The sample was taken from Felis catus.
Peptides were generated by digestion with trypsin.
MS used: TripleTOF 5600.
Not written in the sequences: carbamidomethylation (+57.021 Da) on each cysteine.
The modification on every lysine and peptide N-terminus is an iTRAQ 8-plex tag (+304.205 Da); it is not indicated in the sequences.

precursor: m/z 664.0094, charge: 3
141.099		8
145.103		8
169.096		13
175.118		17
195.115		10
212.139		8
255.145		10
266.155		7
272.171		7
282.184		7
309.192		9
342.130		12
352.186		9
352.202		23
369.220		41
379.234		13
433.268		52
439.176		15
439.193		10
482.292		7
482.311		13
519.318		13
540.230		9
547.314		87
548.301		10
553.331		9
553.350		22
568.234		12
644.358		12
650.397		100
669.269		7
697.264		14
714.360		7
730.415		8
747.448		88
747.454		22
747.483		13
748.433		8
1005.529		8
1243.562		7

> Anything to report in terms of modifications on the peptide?
Modifications to report: none.

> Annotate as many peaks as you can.
169.096 (internal PA), 175.118 (y1), 255.145 (y2-NH3), 272.171 (y2), 342.130 (internal PED), 352.202 (y3-NH3), 369.220 (y3), 379.234 (internal PPAL), 433.268 (b1), 482.311 (y4), 519.318 (a2), 547.314 (b2), 553.350 (y5), 644.358 (b3), 650.397 (y6), 697.264 (internal PPEDEE), 730.415 (y7-NH3), 747.448 (y7), 1005.529 (y9), 1243.562 (b8)

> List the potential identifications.
QNPPEDEEPPALPPR (prob. 0.99)

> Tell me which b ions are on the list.
b1, b2, b3 and b8.

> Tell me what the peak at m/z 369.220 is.
Peak m/z 369.220 -> y3: the last 3 residues (PPR), charge 1+.

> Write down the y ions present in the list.
y1, y2, y3, y4, y5, y6, y7 and y9.